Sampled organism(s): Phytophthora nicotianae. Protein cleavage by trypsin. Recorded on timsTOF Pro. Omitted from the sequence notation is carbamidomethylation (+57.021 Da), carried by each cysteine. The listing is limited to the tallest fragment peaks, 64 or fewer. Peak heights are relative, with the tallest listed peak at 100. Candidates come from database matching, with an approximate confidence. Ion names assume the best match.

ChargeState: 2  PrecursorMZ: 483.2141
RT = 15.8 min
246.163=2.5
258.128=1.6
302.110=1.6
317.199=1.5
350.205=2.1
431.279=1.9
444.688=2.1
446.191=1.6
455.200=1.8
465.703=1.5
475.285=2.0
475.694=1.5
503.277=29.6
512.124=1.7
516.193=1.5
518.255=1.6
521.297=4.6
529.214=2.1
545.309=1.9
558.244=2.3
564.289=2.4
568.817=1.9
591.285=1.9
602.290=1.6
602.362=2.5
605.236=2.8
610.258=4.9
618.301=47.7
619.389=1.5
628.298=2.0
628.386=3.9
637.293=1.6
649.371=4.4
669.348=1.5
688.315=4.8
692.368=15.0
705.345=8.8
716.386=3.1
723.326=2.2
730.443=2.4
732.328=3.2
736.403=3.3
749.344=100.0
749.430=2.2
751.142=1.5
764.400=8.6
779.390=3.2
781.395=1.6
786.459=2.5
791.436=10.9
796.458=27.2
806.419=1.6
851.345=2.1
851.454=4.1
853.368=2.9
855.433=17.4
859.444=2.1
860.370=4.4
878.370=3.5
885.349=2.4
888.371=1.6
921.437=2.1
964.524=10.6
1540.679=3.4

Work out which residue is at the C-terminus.
Arginine, written R.

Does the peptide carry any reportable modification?
No modification to report.

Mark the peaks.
{"y(3) +AAR": 317.199, "y(4) +W": 503.277, "y(5) +D": 618.301, "y(6) +M": 749.344, "y(7) +E": 878.370, "y(6)-NH3": 732.328, "y(7)-H2O": 860.370}

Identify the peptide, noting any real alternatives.
SEMDWAAR (near certain)

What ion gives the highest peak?
Peak m/z 749.344 -> y(6): the last 6 residues (MDWAAR), charge 1+.

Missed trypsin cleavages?
None.

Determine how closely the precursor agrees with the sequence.
The computed m/z is 483.2109; the error is therefore +6.6 ppm.

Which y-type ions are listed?
y3, y4, y5, y6 and y7.